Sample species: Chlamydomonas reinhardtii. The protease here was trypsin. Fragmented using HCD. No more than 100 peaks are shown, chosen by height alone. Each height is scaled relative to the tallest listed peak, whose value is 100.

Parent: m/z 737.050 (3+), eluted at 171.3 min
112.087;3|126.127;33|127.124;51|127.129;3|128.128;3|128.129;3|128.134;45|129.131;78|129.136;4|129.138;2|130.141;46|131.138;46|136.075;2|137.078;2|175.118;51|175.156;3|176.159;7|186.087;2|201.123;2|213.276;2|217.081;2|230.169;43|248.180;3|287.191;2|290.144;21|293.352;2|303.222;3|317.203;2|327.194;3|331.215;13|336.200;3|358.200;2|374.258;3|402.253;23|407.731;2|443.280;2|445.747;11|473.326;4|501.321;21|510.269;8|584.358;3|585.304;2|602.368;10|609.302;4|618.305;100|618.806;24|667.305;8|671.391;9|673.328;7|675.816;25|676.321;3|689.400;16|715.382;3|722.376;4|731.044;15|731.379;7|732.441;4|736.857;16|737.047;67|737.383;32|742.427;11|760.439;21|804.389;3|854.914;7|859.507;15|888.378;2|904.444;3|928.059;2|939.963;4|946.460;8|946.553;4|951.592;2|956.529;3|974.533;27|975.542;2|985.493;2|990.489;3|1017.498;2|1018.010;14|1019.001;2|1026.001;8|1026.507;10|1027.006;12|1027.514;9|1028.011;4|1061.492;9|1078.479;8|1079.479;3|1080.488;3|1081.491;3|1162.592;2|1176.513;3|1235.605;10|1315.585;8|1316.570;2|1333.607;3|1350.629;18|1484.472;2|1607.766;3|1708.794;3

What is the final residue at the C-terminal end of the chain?
Arginine (R)

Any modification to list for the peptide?
Yes. The peptide carries the following: a TMT 6/10/11-plex tag on the N-terminus and a TMT 6/10/11-plex tag on K13.

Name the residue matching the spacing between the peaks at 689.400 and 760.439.
Delta = 71.039; match: alanine (A) (residue mass 71.037).

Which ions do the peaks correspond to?
112.087 imm(R-NH3); 126.127 reporter; 127.124 reporter; 127.129 reporter; 128.128 reporter; 128.129 reporter; 128.134 reporter; 129.131 reporter; 129.136 reporter; 129.138 reporter; 130.141 reporter; 131.138 reporter; 175.118 y1; 201.123 internal-VT; 217.081 internal-SE; 230.169 tag ion; 290.144 y2; 303.222 a1; 331.215 b1; 374.258 a2; 402.253 b2; 445.747 y5^2; 473.326 a3; 501.321 b3; 510.269 y6^2; 584.358 b4-H2O; 602.368 b4; 609.302 y8-H2O^2; 618.305 y8^2; 618.806 y8^2 M+1; 667.305 y9-NH3^2; 671.391 b5-H2O; 675.816 y9^2; 676.321 y9^2 M+1; 689.400 b5; 731.044 precursor-H2O^3; 731.379 precursor-H2O^3 M+1; 732.441 a6; 737.047 precursor^3; 737.383 precursor^3 M+1; 742.427 b6-H2O; 760.439 b6; 804.389 y12^2; 854.914 y13^2; 859.507 b7; 904.444 y14^2; 939.963 y15^2; 956.529 b8-H2O; 974.533 b8; 975.542 b8 M+1; 1018.010 b15^2; 1235.605 y8; 1333.607 y9-NH3; 1350.629 y9; 1607.766 y12

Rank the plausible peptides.
[TMT6plex]-TAVTSAVDSEENK[TMT6plex]EDR, 99%

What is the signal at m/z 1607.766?
You are looking at y12 at m/z 1607.766, which corresponds to the last 12 residues (SAVDSEENKEDR), charge 1+.

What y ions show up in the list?
y1, y2, y5, y6, y8, y9, y12, y13, y14 and y15.

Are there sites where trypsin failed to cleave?
1, on the C-terminal side of K13.